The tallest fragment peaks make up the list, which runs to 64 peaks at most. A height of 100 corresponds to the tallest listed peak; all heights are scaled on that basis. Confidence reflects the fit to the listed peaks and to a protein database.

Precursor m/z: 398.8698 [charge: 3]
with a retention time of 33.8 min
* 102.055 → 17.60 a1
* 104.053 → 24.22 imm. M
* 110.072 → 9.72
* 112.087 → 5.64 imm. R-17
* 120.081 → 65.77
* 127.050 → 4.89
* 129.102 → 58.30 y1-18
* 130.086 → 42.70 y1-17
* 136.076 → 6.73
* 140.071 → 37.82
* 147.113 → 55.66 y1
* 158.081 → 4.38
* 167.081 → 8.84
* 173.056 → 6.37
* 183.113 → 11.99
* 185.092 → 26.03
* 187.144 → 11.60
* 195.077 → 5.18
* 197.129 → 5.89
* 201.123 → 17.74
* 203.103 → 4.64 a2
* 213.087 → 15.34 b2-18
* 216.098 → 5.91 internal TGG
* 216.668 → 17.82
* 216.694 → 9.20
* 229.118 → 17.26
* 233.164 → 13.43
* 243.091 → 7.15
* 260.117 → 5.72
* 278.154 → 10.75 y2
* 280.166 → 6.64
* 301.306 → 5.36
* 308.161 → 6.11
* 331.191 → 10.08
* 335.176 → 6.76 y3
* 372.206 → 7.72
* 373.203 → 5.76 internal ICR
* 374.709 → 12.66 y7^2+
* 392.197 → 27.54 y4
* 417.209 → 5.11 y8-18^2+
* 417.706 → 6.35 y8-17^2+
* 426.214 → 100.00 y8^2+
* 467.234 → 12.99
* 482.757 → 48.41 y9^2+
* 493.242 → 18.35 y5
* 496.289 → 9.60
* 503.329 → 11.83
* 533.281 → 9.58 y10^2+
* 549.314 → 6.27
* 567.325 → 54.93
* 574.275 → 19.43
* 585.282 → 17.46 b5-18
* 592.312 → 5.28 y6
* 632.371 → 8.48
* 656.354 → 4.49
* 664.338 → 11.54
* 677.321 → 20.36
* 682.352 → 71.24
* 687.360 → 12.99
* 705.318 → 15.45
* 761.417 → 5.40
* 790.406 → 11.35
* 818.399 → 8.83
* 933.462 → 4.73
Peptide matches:
1. ETICRVTGGMK (very strong, 99%)
Modifications: none; Precursor mass error: -1.7 ppm; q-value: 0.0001; Organism: Mus musculus; Measured neutral mass: 1193.588 Da; Residues whose order the peaks leave open: none
Likely interfering peptide: FLGDEETVRK [z=3] - y4 at 503.329, y5 at 632.371, y6 at 761.417, y8 at 933.462

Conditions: The sample under study is from Mus musculus. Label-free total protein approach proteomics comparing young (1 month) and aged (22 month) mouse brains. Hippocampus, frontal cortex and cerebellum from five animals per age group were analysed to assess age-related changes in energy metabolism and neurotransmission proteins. Sample details: strain: C57BL/10J; extract: SDS lysate, MED FASP LysC and trypsin digest. Peptides were generated by digestion with trypsin. Spectra were acquired by HCD fragmentation; the instrument was Q Exactive HF.